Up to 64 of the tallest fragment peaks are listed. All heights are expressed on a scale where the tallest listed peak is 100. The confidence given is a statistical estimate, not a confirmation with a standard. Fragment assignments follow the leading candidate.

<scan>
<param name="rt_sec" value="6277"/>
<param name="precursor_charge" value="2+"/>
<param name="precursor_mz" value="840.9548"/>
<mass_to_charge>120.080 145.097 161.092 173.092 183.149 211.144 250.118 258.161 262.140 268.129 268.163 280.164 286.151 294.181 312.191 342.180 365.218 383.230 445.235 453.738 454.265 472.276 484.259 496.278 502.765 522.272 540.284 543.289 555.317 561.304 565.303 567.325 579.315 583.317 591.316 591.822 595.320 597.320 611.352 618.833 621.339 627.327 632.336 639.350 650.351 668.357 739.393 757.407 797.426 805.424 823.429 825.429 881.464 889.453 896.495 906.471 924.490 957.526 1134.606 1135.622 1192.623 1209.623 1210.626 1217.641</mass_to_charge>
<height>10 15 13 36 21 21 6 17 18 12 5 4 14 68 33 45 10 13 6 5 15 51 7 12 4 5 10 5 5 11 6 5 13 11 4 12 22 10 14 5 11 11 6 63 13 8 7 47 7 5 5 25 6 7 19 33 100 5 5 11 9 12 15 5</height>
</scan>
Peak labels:
- 161.092: y(2) +AA
- 262.140: y(3) +T
- 472.276: y(5) +PL
- 757.407: y(8) +PST
- 957.526: y(10) +TV
- 286.151: b(2) +WV
- 627.327: b(5) +PPF
- 825.429: b(7) +PT
- 924.490: b(8) +V
- 1209.623: b(11) +PST
- 454.265: y(5)-H2O
- 555.317: y(6)-H2O
- 739.393: y(8)-H2O
- 906.471: b(8)-H2O
- 258.161: a(2)
- 294.181: VPP internal
- 312.191: TPL internal
- 342.180: PPF internal
- 383.230: PLTA internal
- 496.278: PSTPL internal
- 540.284: PPFPT internal
- 597.320: PSTPLT internal
- 639.350: PPFPTV internal
- 120.080: immonium F
- 1210.626: b(11) iso1
Match: WVPPFPTVPSTPLTAA (0.99)
PTMs: none
Formula: C82H121N17O21
Theoretical neutral mass: 1679.8923 Da
Matched intensity: 63%
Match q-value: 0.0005
Source protein: FAD dependent oxidoreductase domain-containing protein (SMACR_02862, A0A8S8ZS38)
Protein positions: 65-80
Organism: Sordaria macrospora
Observed mass: 1679.895 Da
Cleavage: one end was not made by the enzyme

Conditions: Sample origin: Sordaria macrospora. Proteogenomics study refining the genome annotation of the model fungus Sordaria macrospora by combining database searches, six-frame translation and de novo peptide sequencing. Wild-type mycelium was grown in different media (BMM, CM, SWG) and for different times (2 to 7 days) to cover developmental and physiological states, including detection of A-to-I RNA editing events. Conditions of this sample: strain: R19027 (wild type); genotype: wild type; genome: PRJNA391581; material: mycelium; time: 7 days; medium: BMM liquid medium; method: trypsin digestion, pH 8. Enzymatic digestion was performed using trypsin.